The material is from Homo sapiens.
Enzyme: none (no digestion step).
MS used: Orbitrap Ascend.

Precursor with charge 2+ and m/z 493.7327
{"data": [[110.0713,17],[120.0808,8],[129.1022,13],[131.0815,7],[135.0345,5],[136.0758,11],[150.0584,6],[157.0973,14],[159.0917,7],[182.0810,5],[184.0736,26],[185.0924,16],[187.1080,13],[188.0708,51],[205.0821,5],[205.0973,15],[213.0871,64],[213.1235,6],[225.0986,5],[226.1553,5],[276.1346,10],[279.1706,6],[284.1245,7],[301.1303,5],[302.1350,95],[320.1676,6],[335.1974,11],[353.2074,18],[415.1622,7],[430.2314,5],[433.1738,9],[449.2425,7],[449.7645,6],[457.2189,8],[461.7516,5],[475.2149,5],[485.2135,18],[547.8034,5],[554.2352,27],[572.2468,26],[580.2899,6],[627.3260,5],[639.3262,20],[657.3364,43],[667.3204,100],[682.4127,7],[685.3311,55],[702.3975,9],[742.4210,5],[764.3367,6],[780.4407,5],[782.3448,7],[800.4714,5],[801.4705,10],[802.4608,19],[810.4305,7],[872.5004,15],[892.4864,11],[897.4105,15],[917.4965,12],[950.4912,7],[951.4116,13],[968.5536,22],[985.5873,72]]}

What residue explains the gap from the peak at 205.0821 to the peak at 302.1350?
The residue matching the gap of 97.0529 is proline (P), residue mass 97.0528.

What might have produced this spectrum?
SPYHSIPDA
P(correct): 99%

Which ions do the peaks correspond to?
205.08: y2
302.14: y3
185.09: b2
485.21: b4
572.25: b5
685.33: b6
897.41: b8
284.12: y3-H2O
554.24: b5-H2O
667.32: b6-H2O
157.10: a2
457.22: a4
657.34: a6
110.07: immonium H
136.08: immonium Y